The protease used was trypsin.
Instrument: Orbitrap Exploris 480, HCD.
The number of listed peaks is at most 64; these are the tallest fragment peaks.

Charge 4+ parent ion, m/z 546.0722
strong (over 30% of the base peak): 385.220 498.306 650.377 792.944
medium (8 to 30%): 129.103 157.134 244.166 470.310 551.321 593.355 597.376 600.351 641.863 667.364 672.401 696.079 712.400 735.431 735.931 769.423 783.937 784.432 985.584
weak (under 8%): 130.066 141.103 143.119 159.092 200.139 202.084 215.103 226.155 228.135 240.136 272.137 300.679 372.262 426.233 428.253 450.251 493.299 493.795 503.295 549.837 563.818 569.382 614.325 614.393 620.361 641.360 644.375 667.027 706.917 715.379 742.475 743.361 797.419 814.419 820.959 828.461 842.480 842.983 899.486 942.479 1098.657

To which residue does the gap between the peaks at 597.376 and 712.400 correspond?
The spacing comes out at 115.024. That corresponds to aspartate (D), residue mass 115.027.

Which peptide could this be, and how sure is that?
RDILVDGLNSLGWKLEKPK
Probability correct: 90%
Other possibilities: none close

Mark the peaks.
b4+ (498.306), y11++ (650.377), b3+ (385.220), y14++ (792.944), y2+ (244.166), b7+ (769.423), b5+ (597.376), y13++ M+1 (735.931), y13++ (735.431), y1-H2O+ (129.103), y10++ (593.355), a4+ (470.310), y8+ (985.584), b14++ (784.432), y11-NH3++ (641.863), b6+ (712.400), y14-H2O++ (783.937), imm W (159.092), y6+ (742.475), internal-LN (228.135), a5+ (569.382), y15++ M+1 (842.983), y8++ (493.299), y12++ (706.917), y9++ (549.837), internal-VD (215.103), y2-H2O+ (226.155), y3+ (372.262), b2+ (272.137), y9+ (1098.657), y15++ (842.480), y5+ (614.393), internal-NS (202.084)
Probable second peptide in the scan: KALDWEAQINLAIDPEKAR, 4+, precursor 546.05. Ions: b2+ (200.139), b4+ (428.253), y4+ (503.295), y5+ (600.351), y6+ (715.379), y7+ (828.461)